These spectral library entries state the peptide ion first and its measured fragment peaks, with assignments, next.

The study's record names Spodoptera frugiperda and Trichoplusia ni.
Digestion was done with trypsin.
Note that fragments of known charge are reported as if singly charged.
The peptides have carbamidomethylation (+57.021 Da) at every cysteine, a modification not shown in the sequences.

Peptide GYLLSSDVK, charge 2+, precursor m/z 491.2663
122.616, 12; 125.107, 12; 129.066, 23; 129.102, 99 <y(1)-H2O>; 129.112, 13
130.087, 26 <y(1)-NH3>; 136.076, 329 <imm(Y)>; 147.113, 153 <y(1)>; 159.007, 12; 167.056, 16
169.053, 13; 175.119, 73; 177.021, 14; 183.114, 16 <internal-LS-H2O>; 193.097, 999 <a(2)>
196.146, 24; 197.131, 29; 199.181, 118 <internal-LL-CO>; 200.140, 35; 201.123, 70 <internal-LS>
214.155, 67; 221.092, 456 <b(2)>; 227.176, 35 <internal-LL>; 244.108, 22; 246.181, 283 <y(2)>
249.163, 54; 273.130, 16; 287.178, 23; 289.156, 62; 290.100, 96 <internal-SSD>
334.178, 178 <b(3)>; 361.171, 34; 389.170, 64 <internal-SSDV>; 403.182, 124 <internal-LSSD>; 419.998, 23
420.994, 167; 448.243, 86 <y(4)>; 474.255, 27; 482.234, 24; 484.241, 26
497.754, 36; 498.255, 73; 502.252, 57; 509.271, 97; 516.322, 62
535.273, 738 <y(5)>; 553.262, 22; 566.787, 63; 615.340, 27; 624.296, 104
630.349, 32 <y(6)-H2O>; 642.387, 54; 648.358, 827 <y(6)>; 648.476, 29; 739.437, 308
761.440, 698 <y(7)>
Match probability: 0.99

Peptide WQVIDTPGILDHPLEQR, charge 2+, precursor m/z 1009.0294
120.081, 53; 121.449, 17; 121.950, 21; 158.814, 25; 159.092, 200 <imm(W)>
170.060, 28; 185.164, 40; 204.113, 112; 298.119, 150 <b(2)-NH3>; 303.179, 51 <y(2)>
315.144, 482 <b(2)>; 414.212, 220 <b(3)>; 496.274, 30 <internal-PGILD>; 637.846, 30 <y(11)++>; 638.356, 34
642.356, 183 <y(5)>; 699.344, 31; 708.197, 39; 779.416, 780 <y(6)>; 867.389, 59
1177.632, 43 <y(10)>; 1178.647, 94; 1274.683, 999 <y(11)>; 1291.608, 132; 1331.703, 35
1375.744, 373 <y(12)>; 1490.755, 135 <y(13)>; 1491.746, 184 <y(13) 13C>; 1603.844, 133 <y(14)>; 1604.823, 125
1703.915, 120; 1989.672, 88
Match probability: 0.99